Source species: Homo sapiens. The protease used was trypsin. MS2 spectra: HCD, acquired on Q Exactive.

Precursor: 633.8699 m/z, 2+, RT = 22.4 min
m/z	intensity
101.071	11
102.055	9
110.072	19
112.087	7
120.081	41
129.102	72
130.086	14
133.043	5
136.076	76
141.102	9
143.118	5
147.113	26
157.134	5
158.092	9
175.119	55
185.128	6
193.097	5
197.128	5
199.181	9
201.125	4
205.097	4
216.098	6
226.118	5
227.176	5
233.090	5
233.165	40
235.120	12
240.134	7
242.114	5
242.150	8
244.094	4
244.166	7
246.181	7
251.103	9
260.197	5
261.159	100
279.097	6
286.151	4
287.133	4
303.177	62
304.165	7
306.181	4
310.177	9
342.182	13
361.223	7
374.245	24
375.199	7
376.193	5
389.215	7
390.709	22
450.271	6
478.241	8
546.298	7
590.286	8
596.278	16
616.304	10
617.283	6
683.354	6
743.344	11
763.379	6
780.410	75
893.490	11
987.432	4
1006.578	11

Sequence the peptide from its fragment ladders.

Neutral mass 1265.725 Da (precursor m/z 633.8699, 2+).

y series | from C-terminus | start H2O + H+ (19.018):
y1 175.119: +156.101 = R
y2 303.177: +128.058 = Q
y4 546.298: +243.121 = a gap, perhaps D + K, or R + S
y5 683.354: +137.056 = H
y6 780.410: +97.056 = P
y7 893.490: +113.080 = L/I
y8 1006.578: +113.088 = L/I
Subtracting the last y ion from MH+: 260.15 = a gap, perhaps F + L/I

Start at 1.007 (a proton) and follow the b series from the N-terminus:
b2 261.159: +260.152 = a gap, perhaps F + L/I
b3 374.245: +113.086 = L/I

That gives <gap 260.152>LLPH<gap 243.121>QR; these steps do not settle the rest. L is written for L/I.

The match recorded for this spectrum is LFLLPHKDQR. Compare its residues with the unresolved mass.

260.152 = LF (calculated 260.152)
243.121 = KD (calculated 243.122)
Total: 1265.724 Da calculated, 1265.725 Da from the precursor.

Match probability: 0.99
Fragment assignments: 175.119 = y1 | 303.177 = y2 | 546.298 = y4 | 683.354 = y5 | 342.182 = y5++ | 780.410 = y6 | 390.709 = y6++ | 893.490 = y7 | 1006.578 = y8 | 261.159 = b2 | 374.245 = b3 | 361.223 = b6++ | 158.092 = y1-NH3 | 286.151 = y2-NH3 | 763.379 = y6-NH3 | 233.165 = a2 | 199.181 = int LL-CO | 216.098 = int DQ-CO | 227.176 = int LL | 235.120 = int PH | 244.094 = int DQ | 478.241 = int PHKD | 101.071 = Q immonium | 110.072 = H immonium | 112.087 = R-NH3 immonium | 120.081 = F immonium